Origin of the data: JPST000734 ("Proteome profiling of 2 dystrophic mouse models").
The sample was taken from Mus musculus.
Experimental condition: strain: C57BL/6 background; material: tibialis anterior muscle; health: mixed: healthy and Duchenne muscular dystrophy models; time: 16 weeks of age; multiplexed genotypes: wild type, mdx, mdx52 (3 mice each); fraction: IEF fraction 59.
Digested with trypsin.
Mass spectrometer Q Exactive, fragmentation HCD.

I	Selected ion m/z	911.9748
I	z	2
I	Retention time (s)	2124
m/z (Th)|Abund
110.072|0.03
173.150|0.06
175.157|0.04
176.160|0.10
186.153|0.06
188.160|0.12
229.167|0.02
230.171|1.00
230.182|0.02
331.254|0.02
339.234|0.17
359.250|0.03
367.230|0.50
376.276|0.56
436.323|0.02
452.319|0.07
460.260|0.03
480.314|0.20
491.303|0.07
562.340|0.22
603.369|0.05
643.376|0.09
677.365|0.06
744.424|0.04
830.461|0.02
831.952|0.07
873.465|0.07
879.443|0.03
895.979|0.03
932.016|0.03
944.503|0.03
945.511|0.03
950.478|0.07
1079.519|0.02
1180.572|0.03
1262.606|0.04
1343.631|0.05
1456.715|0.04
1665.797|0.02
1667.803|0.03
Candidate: [TMT6plex]-HLYTEAW[Oxidation]DADK[TMT6plex] [good]
Mass error: +2.6 ppm; Explained intensity: 81%; From protein: Nebulin (Neb, A0A571BF58); Taxon: Mus musculus; Measured neutral mass: 1821.935 Da; Order taken from the database: none
What each peak is:
230.171	whole tag
376.276	y1+
367.230	b1+
562.340	y3+
480.314	b2+
339.234	a1+
643.376	b3+
950.478	y6+
873.465	b5+
491.303	y2+
452.319	a2+
677.365	y4+
1343.631	y9+
1456.715	y10+
744.424	b4+
359.250	y1-NH3+
1180.572	y8+
879.443	y5+
110.072	immonium H
944.503	b6+
1079.519	y7+